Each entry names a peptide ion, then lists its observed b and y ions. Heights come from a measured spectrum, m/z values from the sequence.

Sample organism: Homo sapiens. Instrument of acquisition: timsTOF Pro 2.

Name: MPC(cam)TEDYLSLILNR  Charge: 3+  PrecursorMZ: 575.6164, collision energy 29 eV
[258.169,662] [y4^2]
[402.246,999] [y3]
[490.179,285] [b4]
[515.330,601] [y4]
[628.414,591] [y5]
[715.446,897] [y6]
[734.248,133] [b6]
[828.530,245] [y7]
[897.312,143] [b7]
[991.594,316] [y8]
[1010.396,143] [b8]
[1235.663,520] [y10]

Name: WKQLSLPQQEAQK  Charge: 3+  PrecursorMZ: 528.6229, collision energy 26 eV
[278.666,983] [b4^2]
[322.182,441] [b5^2]
[346.208,232] [y3]
[378.724,201] [b6^2]
[414.714,999] [y7^2]
[427.250,302] [b7^2]
[443.240,77] [b3]
[475.251,472] [y4]
[556.324,93] [b4]
[603.310,194] [y5]
[643.356,333] [b5]
[699.391,170] [y12^2]
[731.368,341] [y6]
[756.440,170] [b6]
[828.421,635] [y7]
[1269.680,217] [y11]
[1309.690,170] [b11]

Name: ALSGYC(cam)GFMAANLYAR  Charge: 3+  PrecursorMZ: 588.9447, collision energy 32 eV
[409.219,916] [y3]
[522.303,500] [y4]
[636.346,874] [y5]
[652.276,999] [b6]
[909.461,458] [y8]
[987.406,416] [b9]

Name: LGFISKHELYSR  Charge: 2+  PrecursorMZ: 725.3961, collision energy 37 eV
[318.181,885] [b3]
[425.214,314] [y3]
[538.298,999] [y4]
[667.341,514] [y5]
[804.400,500] [y6]
[932.495,442] [y7]
[1019.527,171] [y8]
[1132.611,143] [y9]
[1275.673,371] [b11]

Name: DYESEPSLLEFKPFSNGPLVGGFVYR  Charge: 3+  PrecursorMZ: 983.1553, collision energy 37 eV
[279.098,166] [b2]
[408.140,846] [b3]
[495.172,180] [b4]
[589.819,527] [y11^2]
[624.215,180] [b5]
[755.396,569] [y14^2]
[797.430,166] [y7]
[957.499,139] [y17^2]
[1162.625,555] [y21^2]
[1178.632,999] [y11]
[1227.147,624] [y22^2]
[1265.664,139] [y12]
[1270.663,666] [y23^2]
[1387.173,472] [b25^2]
[1438.674,402] [b12]

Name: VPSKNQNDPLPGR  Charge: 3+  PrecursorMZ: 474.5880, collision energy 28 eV
[329.193,430] [y3]
[442.277,417] [y4]
[526.298,392] [b5]
[539.330,999] [y5]
[613.318,898] [y11^2]
[654.357,266] [y6]
[661.844,721] [y12^2]
[768.400,266] [y7]
[896.458,619] [y8]

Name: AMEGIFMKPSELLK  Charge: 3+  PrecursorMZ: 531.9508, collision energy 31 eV
[260.197,169] [y2]
[502.324,599] [y4]
[589.356,338] [y5]
[603.352,323] [y10^2]
[631.862,999] [y11^2]
[686.408,815] [y6]
[696.384,615] [y12^2]
[814.503,169] [y7]
[945.544,584] [y8]
[1092.612,446] [y9]
[1262.718,645] [y11]

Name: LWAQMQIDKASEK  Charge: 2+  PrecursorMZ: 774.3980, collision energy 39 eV
[276.155,525] [y2]
[300.171,999] [b2]
[363.187,81] [y3]
[371.208,222] [b3]
[434.225,407] [y4]
[499.266,74] [b4]
[562.320,614] [y5]
[630.307,459] [b5]
[677.346,407] [y6]
[758.365,266] [b6]
[790.430,666] [y7]
[871.449,96] [b7]
[918.489,437] [y8]
[1049.530,422] [y9]
[1177.588,289] [y10]
[1185.609,244] [b10]
[1248.625,81] [y11]
[1401.683,237] [b12]

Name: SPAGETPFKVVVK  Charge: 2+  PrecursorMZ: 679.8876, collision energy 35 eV
[442.193,749] [b5]
[543.241,611] [b6]
[572.413,139] [y5]
[787.362,375] [b8]
[816.534,694] [y7]
[917.582,361] [y8]
[1014.525,139] [b10]
[1103.646,971] [y10]
[1113.594,999] [b11]
[1174.683,569] [y11]

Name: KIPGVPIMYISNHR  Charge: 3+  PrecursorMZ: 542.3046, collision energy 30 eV
[312.178,487] [y2]
[395.204,573] [y6^2]
[426.221,243] [y3]
[495.329,191] [b5]
[513.253,999] [y4]
[565.792,799] [y9^2]
[626.337,599] [y5]
[705.466,104] [b7]
[789.400,617] [y6]
[836.506,96] [b8]
[920.441,426] [y7]
[1130.578,96] [y9]

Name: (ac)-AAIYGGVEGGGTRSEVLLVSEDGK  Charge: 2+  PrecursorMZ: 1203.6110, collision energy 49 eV
[319.161,938] [y3]
[448.204,469] [y4]
[535.236,224] [y5]
[634.304,999] [y6]
[747.388,632] [y7]

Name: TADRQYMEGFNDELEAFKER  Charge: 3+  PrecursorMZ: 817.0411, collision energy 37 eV
[304.162,239] [y2]
[390.206,373] [y6^2]
[432.257,753] [y3]
[446.748,790] [y7^2]
[498.216,320] [b8^2]
[511.269,343] [y8^2]
[526.727,447] [b9^2]
[568.783,447] [y9^2]
[572.279,477] [b5]
[579.325,164] [y4]
[600.261,544] [b10^2]
[625.804,544] [y10^2]
[650.362,686] [y5]
[657.283,186] [b11^2]
[699.338,224] [y11^2]
[714.796,388] [b12^2]
[727.849,365] [y12^2]
[735.342,380] [b6]
[779.317,529] [b13^2]
[779.405,298] [y6]
[835.859,693] [b14^2]
[866.383,999] [b7]
[892.489,500] [y7]
[995.425,403] [b8]
[1021.531,320] [y8]
[1052.447,574] [b9]
[1136.558,186] [y9]
[1138.002,75] [b19^2]
[1199.515,171] [b10]
[1250.601,171] [y10]
[1313.558,500] [b11]
[1428.585,89] [b12]
[1454.691,432] [y12]
[1557.627,395] [b13]

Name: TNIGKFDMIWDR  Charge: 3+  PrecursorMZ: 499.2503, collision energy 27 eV
[290.146,159] [y2]
[476.225,136] [y3]
[589.309,329] [y4]
[640.826,999] [y10^2]
[697.848,272] [y11^2]
[720.350,114] [y5]
[835.377,170] [y6]
[907.434,556] [b8]
[982.445,409] [y7]

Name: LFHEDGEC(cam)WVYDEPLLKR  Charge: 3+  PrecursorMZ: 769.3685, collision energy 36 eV
[398.219,262] [b3]
[416.298,69] [y3]
[494.695,289] [b8^2]
[517.287,76] [y8^2]
[527.261,227] [b4]
[587.735,158] [b9^2]
[626.435,999] [y5]
[637.269,482] [b10^2]
[659.861,220] [y10^2]
[699.310,234] [b6]
[755.477,303] [y6]
[828.352,152] [b7]
[832.909,96] [y13^2]
[870.504,220] [y7]
[890.422,214] [y14^2]
[988.383,303] [b8]
[1033.568,324] [y8]
[1066.493,69] [b17^2]
[1132.636,469] [y9]
[1174.462,145] [b9]
[1273.531,138] [b10]
[1318.715,103] [y10]
[1551.621,69] [b12]